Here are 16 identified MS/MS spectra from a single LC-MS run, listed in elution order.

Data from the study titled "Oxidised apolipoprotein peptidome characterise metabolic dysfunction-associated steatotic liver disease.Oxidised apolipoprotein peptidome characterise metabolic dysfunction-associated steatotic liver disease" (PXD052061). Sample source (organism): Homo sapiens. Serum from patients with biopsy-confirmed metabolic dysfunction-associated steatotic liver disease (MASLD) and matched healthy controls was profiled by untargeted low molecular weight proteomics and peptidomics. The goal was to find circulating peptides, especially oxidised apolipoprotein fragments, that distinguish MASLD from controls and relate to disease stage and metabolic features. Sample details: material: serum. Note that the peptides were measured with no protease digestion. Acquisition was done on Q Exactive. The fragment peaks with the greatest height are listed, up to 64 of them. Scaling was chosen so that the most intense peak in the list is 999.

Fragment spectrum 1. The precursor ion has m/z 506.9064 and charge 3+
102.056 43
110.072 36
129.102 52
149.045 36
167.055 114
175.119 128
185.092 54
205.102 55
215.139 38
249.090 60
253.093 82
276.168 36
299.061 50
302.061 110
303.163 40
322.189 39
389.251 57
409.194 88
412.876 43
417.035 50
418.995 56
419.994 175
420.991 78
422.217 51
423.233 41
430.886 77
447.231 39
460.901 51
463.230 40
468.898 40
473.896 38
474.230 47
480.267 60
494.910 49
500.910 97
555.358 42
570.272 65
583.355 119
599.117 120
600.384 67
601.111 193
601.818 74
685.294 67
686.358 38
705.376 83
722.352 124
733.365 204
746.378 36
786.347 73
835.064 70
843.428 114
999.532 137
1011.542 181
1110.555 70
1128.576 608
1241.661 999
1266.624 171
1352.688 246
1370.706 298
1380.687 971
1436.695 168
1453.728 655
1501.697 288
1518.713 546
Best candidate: DHRVPQTDM[Oxidation]TFR
Match confidence: strong
Alternatives: none close
Formula: C63H99N21O21S
Matched intensity: 20%
Protein match: Apolipoprotein B-100 (APOB, P04114)
Peak assignments:
* 1518.713 = precursor
* 733.365 = b6
* 1266.624 = y10
* 175.119 = y1
* 500.910 = precursor-18^3
* 409.194 = b3
* 705.376 = a6
* 253.093 = b2
* 786.347 = y6
* 685.294 = y5
* 570.272 = y4
* 205.102 = b3^2
* 423.233 = y3
* 303.163 = b5^2
* 322.189 = y2
* 110.072 = immonium H

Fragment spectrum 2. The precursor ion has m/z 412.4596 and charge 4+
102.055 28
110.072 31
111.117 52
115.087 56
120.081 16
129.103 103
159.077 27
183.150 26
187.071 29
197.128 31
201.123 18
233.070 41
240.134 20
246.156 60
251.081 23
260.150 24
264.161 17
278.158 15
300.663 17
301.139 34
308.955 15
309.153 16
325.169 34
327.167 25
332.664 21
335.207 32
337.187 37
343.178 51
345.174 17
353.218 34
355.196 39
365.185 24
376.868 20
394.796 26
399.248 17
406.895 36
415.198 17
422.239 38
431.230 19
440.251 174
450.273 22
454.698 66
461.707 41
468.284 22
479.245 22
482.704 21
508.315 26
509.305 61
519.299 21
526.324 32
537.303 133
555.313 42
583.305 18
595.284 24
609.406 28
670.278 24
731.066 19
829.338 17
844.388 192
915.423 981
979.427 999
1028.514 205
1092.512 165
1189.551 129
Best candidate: EKLSPLGEEM[Oxidation]RDRA
Match confidence: strong
Alternatives: none close
Formula: C67H115N21O25S
Matched intensity: 68%
Protein match: Apolipoprotein A-I (APOA1, P02647)
Peak assignments:
* 979.427 = y8
* 915.423 = y8-64
* 1028.514 = y9-64
* 440.251 = b4-18
* 1092.512 = y9
* 537.303 = b5-18
* 1189.551 = y10
* 246.156 = y2
* 555.313 = b5
* 461.707 = y7^2
* 355.196 = int(SPLG)
* 353.218 = b3-18
* 187.071 = int(GE)
* 102.055 = a1
* 159.077 = int(GE-28)
* 595.284 = y10^2
* 332.664 = y5^2
* 240.134 = b2-18
* 201.123 = int(LS)
* 300.663 = y5-64^2
* 278.158 = b5^2

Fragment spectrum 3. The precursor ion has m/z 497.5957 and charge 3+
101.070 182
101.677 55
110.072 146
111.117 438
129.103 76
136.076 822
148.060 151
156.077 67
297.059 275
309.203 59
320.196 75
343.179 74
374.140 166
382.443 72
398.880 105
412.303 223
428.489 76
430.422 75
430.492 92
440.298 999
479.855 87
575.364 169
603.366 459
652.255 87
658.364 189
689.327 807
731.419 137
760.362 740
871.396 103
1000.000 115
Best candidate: RLAVYQAGAREGAE
Match confidence: strong
Alternatives: none close
Formula: C63H103N21O21
Matched intensity: 67%
Protein match: Apolipoprotein E (APOE, P02649)
Peak assignments:
* 440.298 = b4
* 136.076 = immonium Y
* 689.327 = y7
* 760.362 = y8
* 603.366 = b5
* 412.303 = a4
* 101.070 = immonium Q
* 575.364 = a5
* 148.060 = y1
* 731.419 = b6
* 871.396 = y9-17

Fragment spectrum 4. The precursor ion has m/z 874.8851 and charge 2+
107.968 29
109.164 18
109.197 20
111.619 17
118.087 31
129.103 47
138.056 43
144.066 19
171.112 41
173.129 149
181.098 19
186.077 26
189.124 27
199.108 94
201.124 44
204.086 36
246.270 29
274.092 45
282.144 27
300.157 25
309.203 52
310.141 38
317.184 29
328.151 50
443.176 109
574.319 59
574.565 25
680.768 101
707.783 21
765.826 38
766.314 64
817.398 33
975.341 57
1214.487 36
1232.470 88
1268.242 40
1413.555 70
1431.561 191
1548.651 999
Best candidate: SLPTEDC[Carbamidomethyl]ENEKEQAV
Match confidence: strong
Alternatives: none close
Formula: C70H113N19O31S
Matched intensity: 65%
Protein match: Apolipoprotein F (APOF, Q13790)
Peak assignments:
* 1548.651 = y13
* 173.129 = a2
* 443.176 = int(PTED)
* 199.108 = int(PT)
* 766.314 = y13-17^2
* 574.319 = y5
* 328.151 = int(PTE)
* 201.124 = b2
* 171.112 = y2-18
* 310.141 = int(PTE-18)
* 765.826 = y13-18^2
* 817.398 = y7
* 118.087 = y1
* 317.184 = y3
* 189.124 = y2
* 300.157 = y3-17
* 707.783 = b12-18^2
* 181.098 = int(PT-18)

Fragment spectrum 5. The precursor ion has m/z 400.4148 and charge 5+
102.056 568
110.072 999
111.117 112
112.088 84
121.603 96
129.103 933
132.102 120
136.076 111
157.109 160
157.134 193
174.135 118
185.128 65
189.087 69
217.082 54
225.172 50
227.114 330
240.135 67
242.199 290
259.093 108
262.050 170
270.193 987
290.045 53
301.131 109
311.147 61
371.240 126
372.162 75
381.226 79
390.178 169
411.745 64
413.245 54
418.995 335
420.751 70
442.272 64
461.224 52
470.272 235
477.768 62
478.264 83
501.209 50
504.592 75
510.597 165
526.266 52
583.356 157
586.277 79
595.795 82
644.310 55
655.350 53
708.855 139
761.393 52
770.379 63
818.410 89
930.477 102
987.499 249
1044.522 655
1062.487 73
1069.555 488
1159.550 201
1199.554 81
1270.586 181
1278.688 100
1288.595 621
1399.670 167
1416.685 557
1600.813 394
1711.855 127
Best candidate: RLEALKENGGARLAEYHA
Match confidence: very strong
Alternatives: none close
Formula: C86H140N28O27
Matched intensity: 50%
Protein match: Apolipoprotein A-I (APOA1, P02647)
Peak assignments:
* 110.072 = immonium H
* 270.193 = b2
* 1044.522 = y10
* 102.056 = immonium E
* 227.114 = y2
* 242.199 = a2
* 987.499 = y9
* 470.272 = b4
* 157.134 = int(AL-28)
* 1270.586 = y12-17
* 390.178 = y3
* 583.356 = b5
* 1711.855 = y16-17
* 371.240 = a3
* 136.076 = immonium Y
* 301.131 = int(YH)
* 930.477 = y8
* 1278.688 = b12-17
* 112.088 = immonium R-17
* 381.226 = b3-18
* 420.751 = b7^2
* 185.128 = int(AL)
* 411.745 = b7-18^2
* 477.768 = b8^2
* 644.310 = y12^2
* 501.209 = y4-18

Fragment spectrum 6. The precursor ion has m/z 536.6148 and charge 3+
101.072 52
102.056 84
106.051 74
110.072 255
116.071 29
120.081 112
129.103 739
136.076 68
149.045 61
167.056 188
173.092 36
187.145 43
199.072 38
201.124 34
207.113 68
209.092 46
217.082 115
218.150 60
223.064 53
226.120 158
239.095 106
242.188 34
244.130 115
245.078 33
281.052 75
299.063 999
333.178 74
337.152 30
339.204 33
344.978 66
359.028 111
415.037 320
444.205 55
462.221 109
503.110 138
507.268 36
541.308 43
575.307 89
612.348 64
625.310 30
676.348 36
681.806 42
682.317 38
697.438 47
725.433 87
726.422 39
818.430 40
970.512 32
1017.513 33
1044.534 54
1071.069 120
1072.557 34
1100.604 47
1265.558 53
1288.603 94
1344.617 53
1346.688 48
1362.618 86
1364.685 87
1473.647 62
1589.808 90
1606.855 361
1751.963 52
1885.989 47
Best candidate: DKLKEFGNTLEDKA
Match confidence: very strong
Alternatives: none close
Formula: C70H114N18O25
Matched intensity: 17%
Protein match: Apolipoprotein C-I (APOC1, P02654)
Peak assignments:
* 226.120 = b2-18
* 244.130 = b2
* 120.081 = immonium F
* 462.221 = y4
* 575.307 = y5
* 1364.685 = y12
* 102.056 = immonium E
* 333.178 = y3
* 218.150 = y2
* 444.205 = y4-18
* 1346.688 = y12-18
* 818.430 = b7
* 676.348 = y6
* 201.124 = y2-17
* 339.204 = b3-18

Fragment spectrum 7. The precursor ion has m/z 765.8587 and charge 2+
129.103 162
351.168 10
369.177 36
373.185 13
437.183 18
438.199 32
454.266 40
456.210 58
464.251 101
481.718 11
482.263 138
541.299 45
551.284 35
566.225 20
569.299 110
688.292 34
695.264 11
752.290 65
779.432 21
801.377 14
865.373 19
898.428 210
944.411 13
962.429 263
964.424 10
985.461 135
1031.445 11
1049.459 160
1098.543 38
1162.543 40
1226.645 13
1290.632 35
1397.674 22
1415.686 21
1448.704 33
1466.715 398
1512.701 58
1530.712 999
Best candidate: [Gln->pyro-Glu]-QEKLSPLGEEM[Oxidation]RD
Match confidence: very strong
Alternatives: none close
Formula: C63H103N17O25S
Matched intensity: 78%
Protein match: Apolipoprotein A-I (APOA1, P02647)
Peak assignments:
* 1530.712 = precursor
* 962.429 = y8
* 898.428 = y8-64
* 1049.459 = y9
* 482.263 = b4
* 985.461 = y9-64
* 569.299 = b5
* 464.251 = b4-18
* 752.290 = y6
* 541.299 = a5
* 454.266 = a4
* 1162.543 = y10
* 1098.543 = y10-64
* 369.177 = b3
* 551.284 = b5-18
* 1290.632 = y11
* 688.292 = y6-64
* 1397.674 = b12
* 779.432 = b7
* 566.225 = y4
* 865.373 = y7
* 437.183 = y3
* 801.377 = y7-64
* 944.411 = y8-18
* 1226.645 = y11-64
* 373.185 = y3-64
* 1031.445 = y9-18
* 695.264 = y5
* 481.718 = y8^2
* 351.168 = b3-18

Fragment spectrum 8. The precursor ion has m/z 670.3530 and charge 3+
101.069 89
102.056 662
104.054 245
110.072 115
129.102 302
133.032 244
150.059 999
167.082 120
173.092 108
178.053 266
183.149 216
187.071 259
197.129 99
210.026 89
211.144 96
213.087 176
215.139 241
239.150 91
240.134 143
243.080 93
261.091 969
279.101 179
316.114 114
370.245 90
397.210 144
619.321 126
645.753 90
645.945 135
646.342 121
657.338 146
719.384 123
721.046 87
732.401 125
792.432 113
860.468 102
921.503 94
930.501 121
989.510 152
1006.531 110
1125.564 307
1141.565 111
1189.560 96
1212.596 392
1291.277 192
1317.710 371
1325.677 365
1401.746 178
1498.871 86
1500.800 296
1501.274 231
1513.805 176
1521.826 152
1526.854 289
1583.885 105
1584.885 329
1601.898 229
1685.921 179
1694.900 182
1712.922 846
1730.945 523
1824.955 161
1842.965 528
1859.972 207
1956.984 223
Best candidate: QKLHELQEKLSPLGEEM
Match confidence: strong
Alternatives: none close
Formula: C87H145N23O29S
Matched intensity: 57%
Protein match: Apolipoprotein A-I (APOA1, P02647)
Peak assignments:
* 150.059 = y1
* 261.091 = y2-18
* 1712.922 = b15-18
* 102.056 = immonium E
* 1842.965 = b16-17
* 1730.945 = b15
* 1317.710 = b11-17
* 1584.885 = b14-17
* 187.071 = int(GE)
* 104.054 = immonium M
* 1601.898 = b14
* 183.149 = int(PL-28)
* 1859.972 = b16
* 279.101 = y2
* 989.510 = b8-17
* 397.210 = int(PLGE)
* 240.134 = b2-17
* 619.321 = b5-17
* 732.401 = b6-17
* 930.501 = b16^2
* 110.072 = immonium H
* 316.114 = int(GEE)
* 1006.531 = b8
* 1583.885 = b14-18
* 860.468 = b7-17
* 211.144 = int(PL)
* 239.150 = b2-18
* 370.245 = b3
* 101.069 = a1

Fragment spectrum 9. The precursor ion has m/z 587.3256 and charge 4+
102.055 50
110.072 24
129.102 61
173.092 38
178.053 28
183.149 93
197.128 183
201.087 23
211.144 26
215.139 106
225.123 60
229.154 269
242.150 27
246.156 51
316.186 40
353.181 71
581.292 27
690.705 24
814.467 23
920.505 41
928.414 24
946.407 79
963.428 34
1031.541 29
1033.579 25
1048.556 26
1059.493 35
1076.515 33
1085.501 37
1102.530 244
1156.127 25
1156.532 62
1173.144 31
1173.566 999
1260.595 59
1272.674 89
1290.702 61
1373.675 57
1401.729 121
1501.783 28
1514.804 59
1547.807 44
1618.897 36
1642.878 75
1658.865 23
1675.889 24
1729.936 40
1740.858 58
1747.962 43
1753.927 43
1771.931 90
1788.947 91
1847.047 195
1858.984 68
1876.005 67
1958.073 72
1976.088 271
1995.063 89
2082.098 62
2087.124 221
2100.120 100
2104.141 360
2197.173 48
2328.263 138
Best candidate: ELQEGARQKLHELQEKLSPL
Match confidence: strong
Alternatives: none close
Formula: C102H172N30O33
Matched intensity: 41%
Protein match: Apolipoprotein A-I (APOA1, P02647)
Peak assignments:
* 2104.141 = y18
* 1976.088 = y17
* 229.154 = y2
* 2087.124 = y18-17
* 1847.047 = y16
* 1401.729 = b12-18
* 215.139 = a2
* 2100.120 = b18-18
* 1272.674 = b11-18
* 1642.878 = b14-18
* 1958.073 = y17-18
* 353.181 = b3-18
* 225.123 = b2-18
* 1514.804 = b13-18
* 102.055 = a1
* 2197.173 = b19-18
* 316.186 = y3
* 242.150 = int(LQ)
* 211.144 = y2-18
* 110.072 = immonium H
* 814.467 = y7

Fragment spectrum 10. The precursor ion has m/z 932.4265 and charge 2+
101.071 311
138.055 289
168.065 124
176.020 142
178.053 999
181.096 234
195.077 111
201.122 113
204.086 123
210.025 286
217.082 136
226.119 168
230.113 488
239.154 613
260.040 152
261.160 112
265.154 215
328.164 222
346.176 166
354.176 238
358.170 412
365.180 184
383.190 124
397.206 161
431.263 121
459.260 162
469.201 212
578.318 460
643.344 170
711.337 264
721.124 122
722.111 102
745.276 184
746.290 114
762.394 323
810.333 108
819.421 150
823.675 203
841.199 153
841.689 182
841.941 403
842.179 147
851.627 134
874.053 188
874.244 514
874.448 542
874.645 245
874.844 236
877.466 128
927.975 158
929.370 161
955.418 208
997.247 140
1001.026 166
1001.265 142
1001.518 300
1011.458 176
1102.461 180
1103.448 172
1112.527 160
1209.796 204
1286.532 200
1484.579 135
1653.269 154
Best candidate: TQQPQQDEM[Oxidation]PSPTFLT
Match confidence: strong
Alternatives: none close
Formula: C79H122N20O30S
Matched intensity: 20%
Protein match: Apolipoprotein C-II (APOC2, P02655)
Peak assignments:
* 230.113 = b2
* 578.318 = y5
* 358.170 = b3
* 762.394 = y7
* 101.071 = immonium Q
* 711.337 = b6
* 955.418 = b8
* 1286.532 = b11
* 1102.461 = b9

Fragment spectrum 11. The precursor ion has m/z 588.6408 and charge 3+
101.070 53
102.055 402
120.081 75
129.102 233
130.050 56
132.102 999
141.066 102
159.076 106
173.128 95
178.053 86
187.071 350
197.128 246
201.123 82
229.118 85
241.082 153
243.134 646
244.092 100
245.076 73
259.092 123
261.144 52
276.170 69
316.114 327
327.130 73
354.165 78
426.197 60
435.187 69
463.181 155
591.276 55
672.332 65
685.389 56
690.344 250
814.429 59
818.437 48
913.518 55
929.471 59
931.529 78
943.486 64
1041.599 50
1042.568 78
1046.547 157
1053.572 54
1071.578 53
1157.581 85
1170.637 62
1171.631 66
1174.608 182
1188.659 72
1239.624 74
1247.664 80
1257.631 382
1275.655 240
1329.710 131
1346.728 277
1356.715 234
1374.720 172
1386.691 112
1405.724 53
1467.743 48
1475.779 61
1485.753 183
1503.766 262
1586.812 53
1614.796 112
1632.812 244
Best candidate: ADEFKVKIDQTVEEL
Match confidence: very strong
Alternatives: none close
Formula: C78H126N18O28
Matched intensity: 74%
Protein match: Apolipoprotein A-IV (APOA4, P06727)
Peak assignments:
* 132.102 = y1
* 243.134 = y2-18
* 102.055 = immonium E
* 187.071 = b2
* 316.114 = b3
* 1346.728 = a12
* 1503.766 = b13
* 690.344 = b6
* 1632.812 = b14
* 1275.655 = b11
* 1356.715 = b12-18
* 1485.753 = b13-18
* 1174.608 = b10
* 1374.720 = b12
* 1046.547 = b9
* 463.181 = b4
* 241.082 = int(EE-18)
* 259.092 = int(EE)
* 1614.796 = b14-18
* 159.076 = a2
* 244.092 = int(DQ)
* 173.128 = int(TV-28)
* 229.118 = int(ID)
* 1157.581 = b10-17
* 201.123 = int(TV)
* 1247.664 = a11
* 931.529 = b8
* 120.081 = immonium F
* 245.076 = int(DE)
* 435.187 = a4
* 276.170 = int(FK)
* 672.332 = b6-18
* 1475.779 = a13
* 913.518 = b8-18
* 591.276 = b5
* 101.070 = immonium Q
* 261.144 = y2
* 818.437 = b7

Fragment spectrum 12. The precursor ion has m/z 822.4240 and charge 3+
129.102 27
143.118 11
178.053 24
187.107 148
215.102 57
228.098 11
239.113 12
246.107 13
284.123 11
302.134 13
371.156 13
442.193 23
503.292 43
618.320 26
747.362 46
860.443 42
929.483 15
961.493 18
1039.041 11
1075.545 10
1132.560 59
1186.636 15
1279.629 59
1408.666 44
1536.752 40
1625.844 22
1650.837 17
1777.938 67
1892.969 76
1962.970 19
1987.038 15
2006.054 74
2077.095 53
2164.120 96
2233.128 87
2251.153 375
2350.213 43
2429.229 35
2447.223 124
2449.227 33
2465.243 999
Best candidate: DVSSALDKLKEFGNTLEDKARE
Match confidence: very strong
Alternatives: none close
Formula: C105H173N29O39
Matched intensity: 89%
Protein match: Apolipoprotein C-I (APOC1, P02654)
Peak assignments:
* 2465.243 = precursor
* 2251.153 = y20
* 187.107 = a2
* 2164.120 = y19
* 2233.128 = y20-18
* 1892.969 = y16
* 2006.054 = y17
* 1777.938 = y15
* 1279.629 = y11
* 1132.560 = y10
* 215.102 = b2
* 2077.095 = y18
* 747.362 = y6
* 1408.666 = y12
* 2350.213 = y21
* 503.292 = y4
* 860.443 = y7
* 1536.752 = y13
* 618.320 = y5
* 442.193 = b5-18
* 1962.970 = b18
* 961.493 = y8
* 929.483 = b9
* 1186.636 = b11
* 371.156 = b4-18
* 302.134 = b3
* 246.107 = int(SSA)
* 1039.041 = y18^2
* 228.098 = int(SSA-18)
* 284.123 = b3-18
* 1075.545 = y9

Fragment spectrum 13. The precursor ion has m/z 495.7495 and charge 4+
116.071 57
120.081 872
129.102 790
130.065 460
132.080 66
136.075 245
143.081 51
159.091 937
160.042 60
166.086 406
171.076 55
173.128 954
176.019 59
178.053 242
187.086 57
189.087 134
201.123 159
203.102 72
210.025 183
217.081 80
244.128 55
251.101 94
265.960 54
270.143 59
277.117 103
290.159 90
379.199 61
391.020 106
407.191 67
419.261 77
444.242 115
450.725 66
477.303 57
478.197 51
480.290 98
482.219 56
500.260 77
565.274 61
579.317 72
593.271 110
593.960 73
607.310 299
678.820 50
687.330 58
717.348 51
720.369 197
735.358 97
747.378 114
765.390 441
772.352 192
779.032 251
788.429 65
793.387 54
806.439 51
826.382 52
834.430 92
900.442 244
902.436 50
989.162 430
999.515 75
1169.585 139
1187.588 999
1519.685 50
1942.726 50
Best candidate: SLKDYWSTVKDKFSEF
Match confidence: very strong
Alternatives: none close
Formula: C93H134N20O28
Matched intensity: 63%
Protein match: Apolipoprotein C-III (APOC3, P02656)
Peak assignments:
* 1187.588 = y10
* 173.128 = a2
* 159.091 = immonium W
* 120.081 = immonium F
* 765.390 = a6
* 166.086 = y1
* 607.310 = b5
* 136.075 = immonium Y
* 900.442 = y7
* 772.352 = y6
* 201.123 = b2
* 1169.585 = y10-18
* 189.087 = int(ST)
* 444.242 = b4
* 593.271 = int(KDYW)
* 277.117 = y2-18
* 834.430 = b14-18^2
* 217.081 = int(SE)
* 500.260 = y8^2
* 999.515 = y8
* 593.960 = y14^3
* 579.317 = a5
* 407.191 = int(KDY)
* 450.725 = y7^2
* 687.330 = y11^2
* 171.076 = int(ST-18)
* 244.128 = int(KD)
* 793.387 = b6
* 826.382 = y13^2
* 678.820 = y11-17^2

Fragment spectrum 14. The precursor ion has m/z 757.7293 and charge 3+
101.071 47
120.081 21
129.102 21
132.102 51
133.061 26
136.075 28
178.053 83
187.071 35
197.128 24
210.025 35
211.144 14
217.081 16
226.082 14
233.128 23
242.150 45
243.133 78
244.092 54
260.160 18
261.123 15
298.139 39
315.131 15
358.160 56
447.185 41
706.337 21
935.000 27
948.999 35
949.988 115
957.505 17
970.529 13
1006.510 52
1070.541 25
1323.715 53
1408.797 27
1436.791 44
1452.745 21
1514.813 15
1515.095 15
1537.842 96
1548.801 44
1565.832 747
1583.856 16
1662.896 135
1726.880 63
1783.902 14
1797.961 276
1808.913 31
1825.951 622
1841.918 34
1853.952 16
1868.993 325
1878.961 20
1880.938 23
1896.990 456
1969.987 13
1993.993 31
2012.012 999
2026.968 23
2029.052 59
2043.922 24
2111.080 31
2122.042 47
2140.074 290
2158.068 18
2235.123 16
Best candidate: IGDNLRELQQRLEPYADQL
Match confidence: very strong
Alternatives: none close
Formula: C98H159N29O33
Matched intensity: 84%
Protein match: Apolipoprotein A-IV (APOA4, P06727)
Peak assignments:
* 2012.012 = b17
* 1565.832 = b13
* 1825.951 = b15
* 1896.990 = b16
* 1868.993 = a16
* 2140.074 = b18
* 1797.961 = a15
* 1662.896 = b14
* 1537.842 = a13
* 243.133 = y2-17
* 358.160 = y3-17
* 244.092 = int(DQ)
* 1323.715 = b11
* 1006.510 = b17^2
* 132.102 = y1
* 101.071 = immonium Q
* 242.150 = y2-18
* 1436.791 = b12
* 1548.801 = b13-17
* 447.185 = int(PYAD)
* 187.071 = int(AD)
* 948.999 = b16^2
* 1993.993 = b17-18
* 1808.913 = b15-17
* 136.075 = immonium Y
* 1408.797 = a12
* 1070.541 = b18^2
* 233.128 = int(PY-28)
* 706.337 = y6
* 1878.961 = b16-18
* 260.160 = y2
* 2158.068 = y18
* 261.123 = int(PY)
* 315.131 = int(ADQ)

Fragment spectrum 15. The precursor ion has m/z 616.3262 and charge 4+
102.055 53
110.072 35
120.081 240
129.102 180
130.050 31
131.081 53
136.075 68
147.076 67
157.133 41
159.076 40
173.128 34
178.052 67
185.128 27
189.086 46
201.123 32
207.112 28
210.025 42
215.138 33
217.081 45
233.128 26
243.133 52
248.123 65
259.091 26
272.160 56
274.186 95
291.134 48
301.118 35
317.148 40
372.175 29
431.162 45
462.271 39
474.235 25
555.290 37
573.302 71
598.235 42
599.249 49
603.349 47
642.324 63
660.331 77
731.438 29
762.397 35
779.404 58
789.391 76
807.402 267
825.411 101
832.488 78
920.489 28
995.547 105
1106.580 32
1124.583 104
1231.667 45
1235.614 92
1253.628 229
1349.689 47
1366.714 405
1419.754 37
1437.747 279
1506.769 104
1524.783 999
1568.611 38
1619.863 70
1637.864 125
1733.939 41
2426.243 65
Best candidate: ESFKVSFLSALEEYTKKLNTQ
Match confidence: very strong
Alternatives: none close
Formula: C112H176N26O36
Matched intensity: 79%
Protein match: Apolipoprotein A-I (APOA1, P02647)
Peak assignments:
* 1524.783 = y13
* 1366.714 = y11
* 1437.747 = y12
* 807.402 = b7-18
* 120.081 = immonium F
* 1253.628 = y10
* 1637.864 = y14
* 995.547 = y8
* 1124.583 = y9
* 1506.769 = y13-18
* 825.411 = b7
* 1235.614 = y10-18
* 832.488 = y7
* 660.331 = b6-18
* 573.302 = b5-18
* 1619.863 = y14-18
* 136.075 = immonium Y
* 147.076 = y1
* 248.123 = y2
* 272.160 = int(LSA)
* 131.081 = int(SA-28)
* 102.055 = a1
* 243.133 = int(LE)
* 1349.689 = y11-17
* 603.349 = y5
* 189.086 = a2
* 217.081 = b2
* 157.133 = int(AL-28)
* 159.076 = int(SA)
* 462.271 = int(SFKV)
* 1419.754 = y12-18
* 173.128 = int(LS-28)
* 215.138 = int(LE-28)
* 1106.580 = y9-18
* 201.123 = int(LS)
* 130.050 = y1-17
* 731.438 = y6
* 372.175 = int(LEE)
* 920.489 = b8-18
* 185.128 = int(AL)
* 259.091 = int(EE)
* 474.235 = b4-18

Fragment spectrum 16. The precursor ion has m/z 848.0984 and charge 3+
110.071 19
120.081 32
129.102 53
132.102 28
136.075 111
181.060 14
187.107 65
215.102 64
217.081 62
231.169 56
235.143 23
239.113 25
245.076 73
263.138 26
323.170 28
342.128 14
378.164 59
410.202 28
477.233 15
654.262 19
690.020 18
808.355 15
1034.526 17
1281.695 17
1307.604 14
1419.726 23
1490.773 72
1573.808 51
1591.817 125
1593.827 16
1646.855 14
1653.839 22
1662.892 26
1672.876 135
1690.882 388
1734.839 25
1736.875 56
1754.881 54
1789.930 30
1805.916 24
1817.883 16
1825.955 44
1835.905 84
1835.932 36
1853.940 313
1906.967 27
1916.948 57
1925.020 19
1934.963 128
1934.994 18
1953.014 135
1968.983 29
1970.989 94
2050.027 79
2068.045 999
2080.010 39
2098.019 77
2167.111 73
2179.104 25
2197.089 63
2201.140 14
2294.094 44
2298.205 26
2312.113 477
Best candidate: DEPPQSPWDRVKDLATVYVDVL
Match confidence: very strong
Alternatives: none close
Formula: C115H176N28O37
Matched intensity: 30%
Protein match: Apolipoprotein A-I (APOA1, P02647)
Peak assignments:
* 2312.113 = b20
* 1934.963 = b17
* 136.075 = immonium Y
* 2098.019 = b18
* 245.076 = b2
* 2197.089 = b19
* 217.081 = a2
* 378.164 = int(YVD)
* 1916.948 = b17-18
* 231.169 = y2
* 2294.094 = b20-18
* 2080.010 = b18-18
* 132.102 = y1
* 323.170 = int(PPQ)
* 410.202 = int(PPQS)
* 1906.967 = a17
* 2298.205 = y20
* 1734.839 = b15
* 1817.883 = b16-18
* 477.233 = int(VYVD)
* 1307.604 = b11
* 342.128 = b3
* 2201.140 = y19